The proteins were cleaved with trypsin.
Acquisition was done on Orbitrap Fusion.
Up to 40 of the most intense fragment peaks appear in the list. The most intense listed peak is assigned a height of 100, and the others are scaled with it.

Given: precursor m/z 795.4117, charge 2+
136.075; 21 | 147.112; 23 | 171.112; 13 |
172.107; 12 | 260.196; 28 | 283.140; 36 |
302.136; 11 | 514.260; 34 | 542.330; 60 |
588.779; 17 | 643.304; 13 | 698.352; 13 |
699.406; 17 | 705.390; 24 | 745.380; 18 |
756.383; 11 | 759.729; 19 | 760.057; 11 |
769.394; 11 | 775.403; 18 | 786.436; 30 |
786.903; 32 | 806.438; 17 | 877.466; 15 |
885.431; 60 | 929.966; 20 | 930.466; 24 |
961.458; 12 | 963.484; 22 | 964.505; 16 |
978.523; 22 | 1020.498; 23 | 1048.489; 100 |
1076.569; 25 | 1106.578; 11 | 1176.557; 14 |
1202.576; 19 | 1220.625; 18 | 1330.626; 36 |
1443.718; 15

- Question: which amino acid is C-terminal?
  Lysine (K).

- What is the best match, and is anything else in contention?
  RIEDELEYPGQIK (99%)

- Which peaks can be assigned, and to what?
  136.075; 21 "imm Y" | 147.112; 23 "y1+" | 171.112; 13 "unknown" |
172.107; 12 "unknown" | 260.196; 28 "y2+" | 283.140; 36 "int PGQ" |
302.136; 11 "unknown" | 514.260; 34 "b4+" | 542.330; 60 "y5+" |
588.779; 17 "unknown" | 643.304; 13 "b5+" | 698.352; 13 "unknown" |
699.406; 17 "unknown" | 705.390; 24 "y6+" | 745.380; 18 "unknown" |
756.383; 11 "b6+" | 759.729; 19 "unknown" | 760.057; 11 "unknown" |
769.394; 11 "unknown" | 775.403; 18 "unknown" | 786.436; 30 "unknown" |
786.903; 32 "precursor-NH3++" | 806.438; 17 "unknown" | 877.466; 15 "unknown" |
885.431; 60 "b7+" | 929.966; 20 "unknown" | 930.466; 24 "unknown" |
961.458; 12 "unknown" | 963.484; 22 "unknown" | 964.505; 16 "unknown" |
978.523; 22 "unknown" | 1020.498; 23 "a8+" | 1048.489; 100 "b8+" |
1076.569; 25 "y9+" | 1106.578; 11 "unknown" | 1176.557; 14 "unknown" |
1202.576; 19 "b10+" | 1220.625; 18 "unknown" | 1330.626; 36 "b11+" |
1443.718; 15 "b12+"

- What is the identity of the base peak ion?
  m/z 1048.489 corresponds to b8+, i.e. the first 8 residues (RIEDELEY), charge 1+.

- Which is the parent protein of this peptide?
  Ribonuclease Y (rny, A0A3E2VJV6, Enterocloster citroniae), residues 490 to 502; number of other genes with the same peptide: 1.